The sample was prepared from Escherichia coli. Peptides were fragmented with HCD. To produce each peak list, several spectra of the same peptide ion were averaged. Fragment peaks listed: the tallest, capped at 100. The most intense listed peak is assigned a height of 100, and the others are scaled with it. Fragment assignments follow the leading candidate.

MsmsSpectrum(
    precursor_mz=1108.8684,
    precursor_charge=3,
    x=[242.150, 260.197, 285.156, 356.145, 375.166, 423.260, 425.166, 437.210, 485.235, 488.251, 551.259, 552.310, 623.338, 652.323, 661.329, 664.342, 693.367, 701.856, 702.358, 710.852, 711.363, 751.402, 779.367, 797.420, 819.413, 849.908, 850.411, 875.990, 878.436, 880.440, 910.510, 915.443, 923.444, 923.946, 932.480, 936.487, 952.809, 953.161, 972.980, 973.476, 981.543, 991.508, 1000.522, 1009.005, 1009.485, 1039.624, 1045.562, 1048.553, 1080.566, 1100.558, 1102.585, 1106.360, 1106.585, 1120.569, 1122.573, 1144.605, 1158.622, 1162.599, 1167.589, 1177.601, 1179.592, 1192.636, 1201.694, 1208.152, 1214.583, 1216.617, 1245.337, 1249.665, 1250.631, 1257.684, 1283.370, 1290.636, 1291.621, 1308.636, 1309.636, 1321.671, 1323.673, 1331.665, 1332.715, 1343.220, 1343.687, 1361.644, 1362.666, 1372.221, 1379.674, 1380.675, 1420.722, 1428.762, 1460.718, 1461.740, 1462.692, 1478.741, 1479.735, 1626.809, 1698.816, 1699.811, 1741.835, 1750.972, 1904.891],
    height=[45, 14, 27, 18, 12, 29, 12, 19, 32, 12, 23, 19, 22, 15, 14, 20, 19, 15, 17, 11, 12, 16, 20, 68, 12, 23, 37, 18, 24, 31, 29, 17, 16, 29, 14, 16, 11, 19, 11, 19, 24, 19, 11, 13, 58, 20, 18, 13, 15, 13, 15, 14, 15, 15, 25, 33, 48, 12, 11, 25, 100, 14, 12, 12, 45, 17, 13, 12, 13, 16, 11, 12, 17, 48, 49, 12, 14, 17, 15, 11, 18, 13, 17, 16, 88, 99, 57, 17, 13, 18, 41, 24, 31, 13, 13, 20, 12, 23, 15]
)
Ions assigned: {"b(2)": 242.150, "y(2)": 260.197, "y(3)": 423.260, "b(4)": 485.235, "y(4)": 552.310, "y(5)": 623.338, "b(6)-18": 661.329, "b(13)-18^2": 702.358, "b(13)^2": 711.363, "y(6)": 751.402, "b(15)^2": 850.411, "y(7)": 880.440, "b(16)-17^2": 915.443, "b(16)^2": 923.946, "b(8)-18": 932.480, "b(17)^2": 973.476, "b(18)^2": 1009.005, "y(8)": 1009.485, "y(9)": 1122.573, "y(10)-17": 1162.599, "y(10)": 1179.592, "b(22)-17^2": 1214.583, "y(11)-18": 1290.636, "y(11)-17": 1291.621, "y(11)": 1308.636, "y(11) isotope": 1309.636, "y(23)^2": 1323.673, "y(12)-18": 1361.644, "y(12)-17": 1362.666, "y(12)": 1379.674, "y(12) isotope": 1380.675, "y(25)^2": 1420.722, "y(13)-18": 1460.718, "y(13)-17": 1461.740, "y(13)": 1478.741, "y(13) isotope": 1479.735, "b(15)": 1699.811}
Hits:
1) LQQDPPRN[+0.9840]VEGSVYDFVAEGIEEQAEYLK: 99%
Modifications: deamidation on N8
Formula: C147H222N36O52
Intensity explained: 51%
Organism: Escherichia coli
Residues whose order the peaks leave open: L1-Q2, Q3-D4, R7-V13, Y14-D15, L28-K29